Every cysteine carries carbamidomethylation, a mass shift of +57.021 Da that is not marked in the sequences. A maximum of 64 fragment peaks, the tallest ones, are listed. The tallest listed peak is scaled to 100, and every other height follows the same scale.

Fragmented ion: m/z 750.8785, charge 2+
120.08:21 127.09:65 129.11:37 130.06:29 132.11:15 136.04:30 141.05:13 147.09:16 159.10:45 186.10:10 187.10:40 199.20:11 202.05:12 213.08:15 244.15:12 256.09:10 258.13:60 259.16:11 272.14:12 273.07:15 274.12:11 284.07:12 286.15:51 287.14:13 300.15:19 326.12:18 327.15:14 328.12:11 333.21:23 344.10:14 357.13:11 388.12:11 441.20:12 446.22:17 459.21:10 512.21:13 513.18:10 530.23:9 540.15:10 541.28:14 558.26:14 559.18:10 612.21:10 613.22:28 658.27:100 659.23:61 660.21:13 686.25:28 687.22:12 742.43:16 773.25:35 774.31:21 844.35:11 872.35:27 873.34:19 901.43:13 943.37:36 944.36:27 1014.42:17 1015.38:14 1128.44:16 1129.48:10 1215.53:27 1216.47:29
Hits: {"VWSNAAVDPDLWK": 0.99}
Mods: none
Intensity explained: 48%
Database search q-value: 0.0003
What each peak is: 147.09: y1 | 333.21: y2 | 446.22: y3 | 658.27: y5 | 773.25: y6 | 872.35: y7 | 943.37: y8 | 1014.42: y9 | 1128.44: y10 | 1215.53: y11 | 286.15: b2 | 558.26: b5 | 129.11: y1-H2O | 540.15: b5-H2O | 612.21: b6-NH3 | 258.13: a2 | 459.21: a4 | 530.23: a5 | 159.10: immonium W | 774.31: y6 iso1 | 873.34: y7 iso1 | 944.36: y8 iso1 | 1015.38: y9 iso1 | 1129.48: y10 iso1

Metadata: Organisms in this study: Drosophila melanogaster and Homo sapiens. Nuclear extracts, anti-FLAG agarose immunoprecipitation, S-Trap digestion with trypsin; nanoLC-MS/MS on C18 PepMap column, Orbitrap Fusion, positive mode top-speed DDA with ion-trap CID MS/MS, label free. Proteins were digested with trypsin. Acquired on Orbitrap Fusion. Fragment tolerance: 0.5 m/z.